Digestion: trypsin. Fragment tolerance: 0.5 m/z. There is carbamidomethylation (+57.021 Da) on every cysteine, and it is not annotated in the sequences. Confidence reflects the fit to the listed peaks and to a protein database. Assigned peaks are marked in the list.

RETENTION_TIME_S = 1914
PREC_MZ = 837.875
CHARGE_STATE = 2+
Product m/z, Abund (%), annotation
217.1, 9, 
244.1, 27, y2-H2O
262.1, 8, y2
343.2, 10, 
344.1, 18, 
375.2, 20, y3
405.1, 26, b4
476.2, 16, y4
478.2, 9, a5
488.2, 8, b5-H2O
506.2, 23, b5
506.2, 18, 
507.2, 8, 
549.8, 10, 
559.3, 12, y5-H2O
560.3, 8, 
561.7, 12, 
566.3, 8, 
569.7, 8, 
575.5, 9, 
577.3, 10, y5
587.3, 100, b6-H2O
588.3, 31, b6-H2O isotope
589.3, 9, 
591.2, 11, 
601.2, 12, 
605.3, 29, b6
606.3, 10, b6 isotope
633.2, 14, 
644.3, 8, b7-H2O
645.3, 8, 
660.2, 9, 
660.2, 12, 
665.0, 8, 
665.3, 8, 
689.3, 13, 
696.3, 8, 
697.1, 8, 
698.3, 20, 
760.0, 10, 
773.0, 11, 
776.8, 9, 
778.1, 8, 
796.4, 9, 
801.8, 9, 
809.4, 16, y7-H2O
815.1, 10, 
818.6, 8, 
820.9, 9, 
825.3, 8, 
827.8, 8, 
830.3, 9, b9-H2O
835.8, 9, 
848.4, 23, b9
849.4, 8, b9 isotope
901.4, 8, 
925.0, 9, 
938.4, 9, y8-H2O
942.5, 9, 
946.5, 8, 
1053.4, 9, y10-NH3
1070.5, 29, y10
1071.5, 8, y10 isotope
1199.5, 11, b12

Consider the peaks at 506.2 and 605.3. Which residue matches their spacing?
The residue matching the gap of 99.1 is valine (V), residue mass 99.1.

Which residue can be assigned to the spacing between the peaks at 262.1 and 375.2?
The interval measures 113.1 and matches leucine or isoleucine (L/I), residue mass 113.1.

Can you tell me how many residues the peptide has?
Peptide length = 16 residues.

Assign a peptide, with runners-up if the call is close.
- GSPYTVGGEYSTTLQD (0.99)